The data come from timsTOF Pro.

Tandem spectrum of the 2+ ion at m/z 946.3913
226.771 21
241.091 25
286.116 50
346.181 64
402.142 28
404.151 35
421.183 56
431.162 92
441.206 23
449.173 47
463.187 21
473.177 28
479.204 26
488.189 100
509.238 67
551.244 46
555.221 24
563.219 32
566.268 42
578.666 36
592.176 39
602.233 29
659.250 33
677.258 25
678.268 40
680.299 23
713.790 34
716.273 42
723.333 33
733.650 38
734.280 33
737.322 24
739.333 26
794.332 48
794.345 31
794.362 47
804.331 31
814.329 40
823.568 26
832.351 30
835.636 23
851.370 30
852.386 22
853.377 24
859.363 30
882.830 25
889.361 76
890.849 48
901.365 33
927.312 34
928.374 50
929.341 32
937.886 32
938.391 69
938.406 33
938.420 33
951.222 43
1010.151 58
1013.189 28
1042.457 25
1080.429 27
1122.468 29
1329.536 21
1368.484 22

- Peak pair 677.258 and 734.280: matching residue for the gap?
  The gap is 57.022, which matches glycine (G), residue mass 57.021.

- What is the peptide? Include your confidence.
  GGGGGYGGGGGYGSGGGGGGYGGGR, 99%

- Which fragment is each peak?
  y4	346.181
y5 +Y	509.238
y6 +G	566.268
y8 +GG	680.299
y9 +G	737.322
y10 +G	794.362
y11 +G	851.370
y12 +S	938.406
y17	1329.536
y21(2+)	832.351
y23(2+) +GG	889.361
b5	286.116
b6 +Y	449.173
b8 +GG	563.219
b10 +GG	677.258
b11 +G	734.280
y19-NH3(2+)	713.790
b6-H2O	431.162
b7-H2O	488.189
b9-H2O	602.233
b10-H2O	659.250
b11-H2O	716.273
b15-H2O	1080.429
a6	421.183
precursor-NH3(2+)	937.886
precursor-NH3(2+) iso1	938.391

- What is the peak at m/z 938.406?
  The signal at m/z 938.406 is annotated y12: the last 12 residues (SGGGGGGYGGGR), charge 1+.

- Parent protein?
  Glycine-rich RNA-binding protein-like (LOC101493850, A0A1S2Y9J2, Cicer arietinum), residues 134 to 158.

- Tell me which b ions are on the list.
  b5, b6, b8, b10 and b11.